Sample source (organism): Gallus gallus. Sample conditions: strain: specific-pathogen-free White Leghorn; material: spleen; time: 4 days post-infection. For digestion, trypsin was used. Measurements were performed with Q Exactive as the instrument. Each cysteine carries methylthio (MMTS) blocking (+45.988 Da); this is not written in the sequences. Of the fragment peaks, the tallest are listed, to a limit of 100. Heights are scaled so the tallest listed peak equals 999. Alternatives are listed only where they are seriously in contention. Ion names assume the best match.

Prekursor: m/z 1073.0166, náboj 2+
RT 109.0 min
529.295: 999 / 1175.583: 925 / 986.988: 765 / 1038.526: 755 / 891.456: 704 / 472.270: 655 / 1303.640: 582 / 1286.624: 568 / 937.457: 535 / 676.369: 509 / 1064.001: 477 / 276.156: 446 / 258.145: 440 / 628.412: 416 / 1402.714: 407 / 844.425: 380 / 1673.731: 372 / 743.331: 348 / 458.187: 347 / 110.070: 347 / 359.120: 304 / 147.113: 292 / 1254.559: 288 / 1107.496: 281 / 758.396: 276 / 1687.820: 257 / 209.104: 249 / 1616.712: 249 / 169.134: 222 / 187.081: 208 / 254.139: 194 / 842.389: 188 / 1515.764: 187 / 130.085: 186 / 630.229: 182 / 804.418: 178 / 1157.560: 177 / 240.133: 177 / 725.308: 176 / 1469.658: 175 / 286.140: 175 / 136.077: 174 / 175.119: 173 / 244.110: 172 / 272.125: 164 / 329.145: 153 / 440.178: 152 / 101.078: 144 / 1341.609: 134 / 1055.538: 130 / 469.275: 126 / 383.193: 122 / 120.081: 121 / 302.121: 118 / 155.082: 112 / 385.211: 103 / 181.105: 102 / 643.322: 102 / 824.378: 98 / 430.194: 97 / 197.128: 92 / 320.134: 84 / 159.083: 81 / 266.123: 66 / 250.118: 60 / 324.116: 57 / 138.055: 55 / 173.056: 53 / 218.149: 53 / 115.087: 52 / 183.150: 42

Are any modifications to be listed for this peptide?
Negative.

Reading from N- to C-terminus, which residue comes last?
That is lysine (K).

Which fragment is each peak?
147.113 [y1+ +K], 276.156 [y2+ +E], 472.270 [y4+ +PV], 529.295 [y5+ +G], 676.369 [y6+ +F], 804.418 [y7+ +Q], 891.456 [y8+ +S], 1038.526 [y9+ +F], 1175.583 [y10+ +H], 1303.640 [y11+ +Q], 1402.714 [y12+ +V], 758.396 [y13++ +L], 1687.820 [y15+ +GD], 844.425 [y15++], 937.457 [y17++ +GE], 986.988 [y18++ +V], 173.056 [b2+ +GD], 272.125 [b3+ +V], 329.145 [b4+ +G], 458.187 [b5+ +E], 630.229 [b7+ +GD], 743.331 [b8+ +L], 842.389 [b9+ +V], 1107.496 [b11+ +QH], 1254.559 [b12+ +F], 1341.609 [b13+ +S], 1469.658 [b14+ +Q], 1616.712 [b15+ +F], 1673.731 [b16+ +G], 130.085 [y1-NH3+], 258.145 [y2-H2O+], 1157.560 [y10-H2O+], 1286.624 [y11-NH3+], 643.322 [y11-H2O++], 440.178 [b5-H2O+], 725.308 [b8-H2O+], 824.378 [b9-H2O+], 430.194 [a5+], 1064.001 [prec-H2O++], 155.082 [internal-GP], 169.134 [internal-PV-CO], 197.128 [internal-PV], 266.123 [internal-QH], 286.140 [internal-VGE], 359.120 [internal-GEGD], 383.193 [internal-GPVE], 385.211 [internal-GDLV], 110.070 [H immonium], 120.081 [F immonium]

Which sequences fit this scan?
GDVGEGDLVQHFSQFGPVEK
Conf.: confident
Other possibilities: -

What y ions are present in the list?
y1, y2, y4, y5, y6, y7, y8, y9, y10, y11, y12, y13, y15, y17 and y18.

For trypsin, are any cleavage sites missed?
It has none.

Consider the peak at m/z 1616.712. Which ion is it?
You are looking at b15+ at m/z 1616.712, which corresponds to the first 15 residues (GDVGEGDLVQHFSQF), charge 1+.

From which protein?
Heterogeneous nuclear ribonucleoprotein A0 (HNRNPA0, F1NCI5), residues 107 to 126.